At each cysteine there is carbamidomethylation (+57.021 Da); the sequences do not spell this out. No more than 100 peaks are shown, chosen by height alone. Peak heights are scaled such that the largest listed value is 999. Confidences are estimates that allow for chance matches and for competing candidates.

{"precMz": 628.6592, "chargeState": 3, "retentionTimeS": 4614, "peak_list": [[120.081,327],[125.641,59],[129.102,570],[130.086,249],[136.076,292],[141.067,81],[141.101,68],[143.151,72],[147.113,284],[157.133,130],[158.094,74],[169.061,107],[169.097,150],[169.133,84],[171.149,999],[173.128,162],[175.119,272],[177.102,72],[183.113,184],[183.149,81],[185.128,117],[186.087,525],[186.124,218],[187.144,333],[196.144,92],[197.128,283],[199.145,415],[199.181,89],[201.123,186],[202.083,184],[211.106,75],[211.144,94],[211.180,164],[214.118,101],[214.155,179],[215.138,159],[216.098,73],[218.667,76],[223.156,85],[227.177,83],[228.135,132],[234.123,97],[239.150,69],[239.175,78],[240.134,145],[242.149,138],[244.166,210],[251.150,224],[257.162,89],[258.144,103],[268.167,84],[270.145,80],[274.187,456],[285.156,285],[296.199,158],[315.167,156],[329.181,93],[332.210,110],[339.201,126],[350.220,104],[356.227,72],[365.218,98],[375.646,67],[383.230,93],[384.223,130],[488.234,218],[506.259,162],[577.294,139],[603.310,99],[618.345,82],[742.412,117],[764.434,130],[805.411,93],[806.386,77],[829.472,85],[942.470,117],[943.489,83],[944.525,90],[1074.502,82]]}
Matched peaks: 147.113 = y1 +K, 506.259 = y5, 577.294 = y6 +A, 805.411 = y8 +DI, 942.470 = y9 +H, 199.145 = b2 +VV, 384.223 = b4 +AN, 129.102 = y1-H2O, 130.086 = y1-NH3, 257.162 = y2-H2O, 258.144 = y2-NH3, 171.149 = a2, 216.098 = internal-AGS, 242.149 = internal-IAG, 285.156 = internal-VAN, 329.181 = internal-VQT
Call: VVANVVQTMHDIAGSSQK
Match confidence: very likely, 90%
Also possible: none close
Molecular formula: C79H134N24O27S
Calculated mass: 1882.9571 Da
Mass error: -0.7 ppm
Share of listed intensity explained: 31%
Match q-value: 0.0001
Organism: Proteus mirabilis
Measured neutral mass: 1882.956 Da
Stretches of unproven order: A3-N4, V5-M9, D11-I12, G14-Q17

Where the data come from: Organisms in this study: Candida albicans and Proteus mirabilis HI4320. Conditions of this sample: strain: HI4320; medium: KBM cell culture medium; treatment: none (unconditioned medium); time: 5 h. Protease used: trypsin. Source instrument: Q Exactive HF.